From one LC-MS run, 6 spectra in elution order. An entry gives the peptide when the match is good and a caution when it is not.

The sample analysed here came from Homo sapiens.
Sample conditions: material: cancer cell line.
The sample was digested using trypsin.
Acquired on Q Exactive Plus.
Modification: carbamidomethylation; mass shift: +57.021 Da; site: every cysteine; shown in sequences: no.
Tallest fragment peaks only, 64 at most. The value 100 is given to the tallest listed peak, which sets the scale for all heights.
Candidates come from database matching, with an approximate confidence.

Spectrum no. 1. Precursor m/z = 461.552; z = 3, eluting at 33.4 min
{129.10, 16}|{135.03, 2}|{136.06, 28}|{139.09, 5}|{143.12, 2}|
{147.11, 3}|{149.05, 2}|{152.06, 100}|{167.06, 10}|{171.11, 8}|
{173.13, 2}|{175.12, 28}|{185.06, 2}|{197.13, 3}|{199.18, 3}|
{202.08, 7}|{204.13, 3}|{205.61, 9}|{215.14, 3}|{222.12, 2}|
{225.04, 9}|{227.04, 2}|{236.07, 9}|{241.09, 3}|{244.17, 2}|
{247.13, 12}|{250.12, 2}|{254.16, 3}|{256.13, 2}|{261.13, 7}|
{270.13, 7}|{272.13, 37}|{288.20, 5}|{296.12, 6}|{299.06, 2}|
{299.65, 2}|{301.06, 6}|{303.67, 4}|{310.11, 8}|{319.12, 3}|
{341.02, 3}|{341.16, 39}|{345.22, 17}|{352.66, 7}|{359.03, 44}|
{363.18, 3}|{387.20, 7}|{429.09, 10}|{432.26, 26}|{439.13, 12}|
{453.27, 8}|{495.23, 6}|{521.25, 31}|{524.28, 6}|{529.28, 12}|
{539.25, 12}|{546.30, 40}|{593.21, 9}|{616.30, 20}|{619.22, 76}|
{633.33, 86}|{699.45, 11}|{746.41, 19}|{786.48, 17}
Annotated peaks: internal-GI-CO = 143.12; internal-GI = 171.11; y1+ = 175.12; internal-TL-H2O = 197.13; internal-SN = 202.08; internal-TL = 215.14; b5-H3PO4++ = 270.13; b2+ = 272.13; y2+ = 288.20; b5-H2O++ = 310.11; b5++ = 319.12; b3-H3PO4+ = 341.16; y3+ = 345.22; y4+ = 432.26; b3+ = 439.13; y5-NH3+ = 529.28; b5-H3PO4+ = 539.25; y5+ = 546.30; y6-NH3+ = 616.30; b5-H2O+ = 619.22; y6+ = 633.33; y7+ = 746.41
Proposed sequence: RDS[+79.9663]PTLSNSGIR
Match confidence: 99%
Modified residues: phosphorylation on S3; Backbone bonds with an ion: 9 of 11; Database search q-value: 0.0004; From protein: Endoplasmic reticulum transmembrane helix translocase (ATP13A1, Q9HD20); Protein's organism: Homo sapiens; Observed mass: 1381.634 Da; Peptide ends: one end was not made by the enzyme

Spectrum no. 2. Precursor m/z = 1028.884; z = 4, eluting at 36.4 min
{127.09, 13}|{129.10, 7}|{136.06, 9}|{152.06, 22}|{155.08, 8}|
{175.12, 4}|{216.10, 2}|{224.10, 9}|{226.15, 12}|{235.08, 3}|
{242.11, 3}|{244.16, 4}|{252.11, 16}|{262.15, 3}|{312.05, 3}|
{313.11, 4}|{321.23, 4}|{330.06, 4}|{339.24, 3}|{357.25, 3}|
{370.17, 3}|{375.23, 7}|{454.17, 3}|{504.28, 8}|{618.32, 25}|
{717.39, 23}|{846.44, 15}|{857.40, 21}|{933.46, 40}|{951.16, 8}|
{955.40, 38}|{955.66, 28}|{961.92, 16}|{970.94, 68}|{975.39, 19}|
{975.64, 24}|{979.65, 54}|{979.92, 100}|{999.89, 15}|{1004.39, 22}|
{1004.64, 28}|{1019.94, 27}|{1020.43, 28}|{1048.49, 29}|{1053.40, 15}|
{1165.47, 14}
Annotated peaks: a2+ = 127.09; b2+ = 155.08; y1+ = 175.12; b3-H2O+ = 224.10; b3+ = 242.11; y2+ = 262.15; b4+ = 370.17; y3+ = 375.23; y4+ = 504.28; y5+ = 618.32; y6+ = 717.39; y7+ = 846.44; y15-H3PO4++ = 857.40; y8+ = 933.46; p-H3PO4++++ = 1004.39; p-H3PO4++++ isotope = 1004.64; y9+ = 1048.49
Proposed sequence: GPSQEEEDNHS[+79.9663]DEEDRAS[+79.9663]EPKS[+79.9663]QDQDSEVNELSR
Match confidence: 65%
Observed mass: 4111.507 Da

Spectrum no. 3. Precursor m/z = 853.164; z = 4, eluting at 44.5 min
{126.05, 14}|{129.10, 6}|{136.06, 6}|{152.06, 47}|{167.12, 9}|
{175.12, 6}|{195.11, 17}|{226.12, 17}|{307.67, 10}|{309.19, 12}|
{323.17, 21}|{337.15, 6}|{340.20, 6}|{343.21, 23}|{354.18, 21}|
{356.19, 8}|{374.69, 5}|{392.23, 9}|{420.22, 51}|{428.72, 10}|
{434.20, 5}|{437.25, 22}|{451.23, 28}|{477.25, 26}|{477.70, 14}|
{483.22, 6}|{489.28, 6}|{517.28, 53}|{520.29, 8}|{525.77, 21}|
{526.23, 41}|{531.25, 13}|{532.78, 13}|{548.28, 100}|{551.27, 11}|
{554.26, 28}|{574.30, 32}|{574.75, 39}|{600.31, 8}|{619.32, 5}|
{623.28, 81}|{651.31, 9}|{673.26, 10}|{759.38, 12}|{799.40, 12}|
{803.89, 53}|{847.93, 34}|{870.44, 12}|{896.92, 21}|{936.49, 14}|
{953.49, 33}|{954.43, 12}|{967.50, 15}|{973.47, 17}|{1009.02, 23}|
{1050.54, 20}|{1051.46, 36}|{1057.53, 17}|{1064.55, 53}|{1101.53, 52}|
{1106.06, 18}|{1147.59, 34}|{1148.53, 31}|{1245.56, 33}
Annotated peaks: internal-PP-CO = 167.12; y1+ = 175.12; internal-PP = 195.11; internal-PQ = 226.12; internal-QPP = 323.17; y3+ = 343.21; internal-PQQ = 354.18; internal-QPPP = 420.22; y8-H3PO4++ = 428.72; internal-QQPP = 451.23; y9-H3PO4++ = 477.25; y8++ = 477.70; internal-PPPPQ = 517.28; y10-H3PO4++ = 525.77; y9++ = 526.23; internal-PPPQQ = 548.28; y11-H3PO4++ = 574.30; y10++ = 574.75; y11++ = 623.28; y7-H3PO4+ = 759.38; y15-H3PO4++ = 799.40; y16-H3PO4++ = 847.93; y16++ = 896.92; y19-H3PO4++ = 1009.02; y10-H3PO4+ = 1050.54; y9+ = 1051.46; y20-H3PO4++ = 1057.53; y21-H3PO4++ = 1106.06; y11-H3PO4+ = 1147.59; y11+ = 1245.56
Proposed sequence: APQQQPPPQQPPPPQPPPQQPPPPPSYS[+79.9663]PAR with an M+1 precursor
Match confidence: 80%
Not ruled out: APQQQPPPQQPPPPQPPPQQPPPPPS[+79.9663]YSPAR with an M+1 precursor, 10%
From protein: Heterogeneous nuclear ribonucleoprotein U-like protein 1 (HNRNPUL1, Q9BUJ2); Protein's organism: Homo sapiens; Observed mass: 3408.627 Da (M+1 peak)

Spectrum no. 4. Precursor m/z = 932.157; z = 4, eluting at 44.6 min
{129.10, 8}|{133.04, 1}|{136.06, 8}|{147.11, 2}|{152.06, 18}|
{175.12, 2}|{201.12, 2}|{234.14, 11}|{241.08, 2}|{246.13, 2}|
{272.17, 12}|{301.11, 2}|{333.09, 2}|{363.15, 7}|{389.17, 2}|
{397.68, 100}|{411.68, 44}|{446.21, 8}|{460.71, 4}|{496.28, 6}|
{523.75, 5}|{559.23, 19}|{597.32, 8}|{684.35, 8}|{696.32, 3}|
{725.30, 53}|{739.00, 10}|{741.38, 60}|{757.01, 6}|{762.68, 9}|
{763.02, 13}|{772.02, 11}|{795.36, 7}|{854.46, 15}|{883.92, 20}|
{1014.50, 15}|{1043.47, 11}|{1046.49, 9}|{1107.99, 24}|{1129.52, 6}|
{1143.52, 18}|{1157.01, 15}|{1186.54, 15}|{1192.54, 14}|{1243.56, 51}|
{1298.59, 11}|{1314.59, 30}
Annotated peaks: no ion series assigned
Proposed sequence: not identified
Observed mass: 3724.599 Da

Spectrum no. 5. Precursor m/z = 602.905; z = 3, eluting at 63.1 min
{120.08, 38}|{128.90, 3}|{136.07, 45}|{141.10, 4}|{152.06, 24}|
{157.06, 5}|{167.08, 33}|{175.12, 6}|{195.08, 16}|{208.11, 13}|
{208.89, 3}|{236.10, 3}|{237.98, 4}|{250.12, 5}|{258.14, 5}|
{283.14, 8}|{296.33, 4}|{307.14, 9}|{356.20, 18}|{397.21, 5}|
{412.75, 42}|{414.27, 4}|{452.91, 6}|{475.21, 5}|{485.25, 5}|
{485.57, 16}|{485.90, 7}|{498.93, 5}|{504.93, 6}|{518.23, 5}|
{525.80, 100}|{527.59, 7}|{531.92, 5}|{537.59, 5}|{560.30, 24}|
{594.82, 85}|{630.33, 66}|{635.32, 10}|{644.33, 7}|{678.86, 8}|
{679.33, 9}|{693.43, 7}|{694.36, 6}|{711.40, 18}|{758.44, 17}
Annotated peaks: b2-H3PO4+ = 157.06; y1+ = 175.12; y5++ = 356.20; y6++ = 412.75; y8++ = 525.80; y9-H3PO4++ = 560.30; y5+ = 711.40
Proposed sequence: SS[+79.9663]PAS[+79.9663]S[+79.9663]PELPWRPR
Match confidence: 40%
Not ruled out: S[+79.9663]SPAS[+79.9663]S[+79.9663]PELPWRPR, 15%
Observed mass: 1805.693 Da

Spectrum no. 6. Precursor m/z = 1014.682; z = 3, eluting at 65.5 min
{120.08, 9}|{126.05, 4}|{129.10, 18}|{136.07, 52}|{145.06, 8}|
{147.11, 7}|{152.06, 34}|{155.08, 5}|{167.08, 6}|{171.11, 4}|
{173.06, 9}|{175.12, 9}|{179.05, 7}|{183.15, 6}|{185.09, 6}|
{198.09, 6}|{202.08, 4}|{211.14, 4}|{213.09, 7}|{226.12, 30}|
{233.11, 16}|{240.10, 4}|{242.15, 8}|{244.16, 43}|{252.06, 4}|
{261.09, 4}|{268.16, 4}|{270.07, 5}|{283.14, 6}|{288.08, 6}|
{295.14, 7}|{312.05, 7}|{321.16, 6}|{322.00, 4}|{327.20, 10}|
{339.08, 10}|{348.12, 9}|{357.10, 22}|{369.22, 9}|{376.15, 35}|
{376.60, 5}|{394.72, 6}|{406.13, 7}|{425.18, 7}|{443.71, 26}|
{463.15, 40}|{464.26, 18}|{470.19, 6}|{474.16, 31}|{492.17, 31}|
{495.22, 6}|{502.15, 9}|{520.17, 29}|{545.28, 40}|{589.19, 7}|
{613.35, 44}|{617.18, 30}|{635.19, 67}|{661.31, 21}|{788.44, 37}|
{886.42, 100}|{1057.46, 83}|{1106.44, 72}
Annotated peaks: F immonium = 120.08; y1-H2O+ = 129.10; a2+ = 145.06; y1+ = 147.11; b2+ = 173.06; internal-DP-CO = 185.09; internal-DP = 213.09; internal-PQ = 226.12; y2+ = 244.16; internal-EM = 261.09; b3-H2O+ = 270.07; b3+ = 288.08; y3-H3PO4+ = 327.20; b4-H3PO4+ = 357.10; internal-YDP = 376.15; y7-H3PO4++ = 394.72; y3+ = 425.18; y7++ = 443.71; y4-H3PO4+ = 464.26; b5-H3PO4+ = 520.17; b6-H3PO4+ = 635.19; y5+ = 661.31; y7-H3PO4+ = 788.44; y7+ = 886.42; y18-H3PO4++ = 1106.44
Proposed sequence: DGDS[+79.9663]YDPYDFS[+79.9663]DTEEEMPQVHT[+79.9663]PK
Match confidence: 45%
Not ruled out: DGDS[+79.9663]YDPYDFSDT[+79.9663]EEEMPQVHT[+79.9663]PK, 25%; DGDS[+79.9663]YDPY[+79.9663]DFSDTEEEMPQVHT[+79.9663]PK, 20%
From protein: DNA replication licensing factor MCM3 (MCM3, P25205); Protein's organism: Homo sapiens; Observed mass: 3041.024 Da